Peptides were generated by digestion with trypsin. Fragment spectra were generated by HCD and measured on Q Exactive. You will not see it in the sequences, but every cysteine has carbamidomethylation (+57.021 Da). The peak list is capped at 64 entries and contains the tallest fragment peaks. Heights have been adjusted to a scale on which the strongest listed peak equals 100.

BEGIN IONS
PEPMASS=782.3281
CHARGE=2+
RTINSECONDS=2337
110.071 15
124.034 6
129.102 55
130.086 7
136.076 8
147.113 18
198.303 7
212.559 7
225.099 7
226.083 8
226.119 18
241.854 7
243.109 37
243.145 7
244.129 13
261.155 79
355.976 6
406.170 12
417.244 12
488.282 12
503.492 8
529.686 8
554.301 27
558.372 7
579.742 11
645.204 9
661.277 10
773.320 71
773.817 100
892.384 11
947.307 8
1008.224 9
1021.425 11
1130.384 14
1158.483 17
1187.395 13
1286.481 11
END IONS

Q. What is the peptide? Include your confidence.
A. QNYHEDCEAGVNK
Confidence: very strong
Other contenders: none found

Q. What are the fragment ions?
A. 110.071 immonium H, 129.102 y1-H2O, 130.086 y1-NH3, 136.076 immonium Y, 147.113 y1, 225.099 b2-H2O, 226.083 b2-NH3, 243.109 b2, 243.145 y2-H2O, 244.129 y2-NH3, 261.155 y2, 406.170 b3, 417.244 y4, 488.282 y5, 529.686 b8-H2O++, 579.742 y10++, 661.277 y11++, 773.320 precursor-H2O++, 773.817 precursor-NH3++, 892.384 y8, 1021.425 y9, 1130.384 b9-NH3, 1158.483 y10, 1187.395 b10-NH3, 1286.481 b11-NH3

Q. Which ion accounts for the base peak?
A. m/z 773.817: precursor-NH3++, the whole peptide after loss of ammonia.

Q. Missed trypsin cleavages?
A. The peptide contains none.